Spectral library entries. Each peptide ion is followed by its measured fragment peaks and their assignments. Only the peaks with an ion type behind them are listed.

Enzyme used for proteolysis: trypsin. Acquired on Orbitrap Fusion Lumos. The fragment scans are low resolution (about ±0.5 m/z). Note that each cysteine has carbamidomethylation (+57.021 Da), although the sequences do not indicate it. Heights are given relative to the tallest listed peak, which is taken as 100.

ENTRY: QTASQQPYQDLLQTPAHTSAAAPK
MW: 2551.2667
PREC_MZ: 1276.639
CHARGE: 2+
Ion m/z,Relative,ion
129.10,25,y1-H2O
230.09,24,b2
244.18,100,y2
301.17,21,b3
315.30,27,y3
371.27,38,b4-NH3
386.37,21,y4
499.26,44,b5-NH3
516.31,41,b5
544.32,20,y6
626.29,31,b6-H2O
627.30,60,b6-NH3
644.41,20,b6
645.35,53,y7
782.55,17,y8
950.66,69,y10
1051.64,61,y11
1052.51,31,y11 M+1
P(correct): 0.98

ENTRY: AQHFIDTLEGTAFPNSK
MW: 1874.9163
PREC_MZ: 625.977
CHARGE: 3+
Ion m/z,Relative,ion
110.19,20,immonium H
120.11,27,immonium F
147.13,19,y1
169.09,55,b3^2+
234.26,11,y2
337.18,13,b3
348.23,10,y3
407.28,11,b7^2+
427.22,10,y4-H2O
445.27,100,y4
446.23,21,y4 M+1
484.22,20,b4
592.33,36,y5
593.45,10,y5 M+1
597.34,15,b5
663.39,24,y6
712.44,14,b6
764.43,11,y7
795.37,27,b7-H2O
803.45,14,y8-H2O
813.42,38,b7
821.44,38,y8
822.35,10,y8 M+1
926.49,15,b8
950.46,16,y9
P(correct): 0.99

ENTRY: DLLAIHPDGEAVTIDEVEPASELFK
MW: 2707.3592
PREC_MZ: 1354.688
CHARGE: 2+
Ion m/z,Relative,ion
110.11,31,immonium H
129.16,7,y1-H2O
147.21,7,y1
201.29,8,a2
229.24,15,b2
276.17,6,y2-H2O
294.17,30,y2
342.22,54,b3
385.24,27,a4
407.32,26,y3
408.21,5,y3 M+1
413.24,100,b4
414.21,20,b4 M+1
498.33,24,a5
526.36,40,b5
527.44,10,b5 M+1
536.37,16,y4
623.32,23,y5
624.35,8,y5 M+1
635.42,27,a6
645.39,11,b6-H2O
663.44,71,b6
664.37,30,b6 M+1
666.90,6,b13^2+
773.45,6,y7-H2O
791.40,81,y7
792.45,36,y7 M+1
875.48,12,b8
876.50,7,b8 M+1
902.49,9,y8-H2O
903.33,6,y8-H2O M+1
920.54,19,y8
1019.48,5,y9
1061.51,9,b10
1062.48,7,b10 M+1
1083.23,15,y20-H2O^2+
1092.34,17,y20^2+
1132.67,5,b11
1148.61,9,y10
1231.60,8,b12
1232.70,6,b12 M+1
1263.67,7,y11
P(correct): 0.99

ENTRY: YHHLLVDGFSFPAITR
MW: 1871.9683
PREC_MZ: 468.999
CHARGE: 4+
Ion m/z,Relative,ion
110.20,7,immonium H
120.21,100,immonium F
175.26,7,y1
279.41,52,y5^2+
301.27,5,b2
389.34,24,y3
390.37,6,y3 M+1
438.25,8,b3
460.40,39,y4
461.36,7,y4 M+1
540.39,4,y5-NH3
541.77,6,b9^2+
551.31,9,b4
557.37,64,y5
558.32,18,y5 M+1
576.52,13,b10-H2O^2+
585.54,9,b10^2+
664.37,9,b5
665.27,4,b5 M+1
687.43,4,y6-NH3
763.46,7,b6
935.51,10,b8
936.51,4,b8 M+1
P(correct): 0.99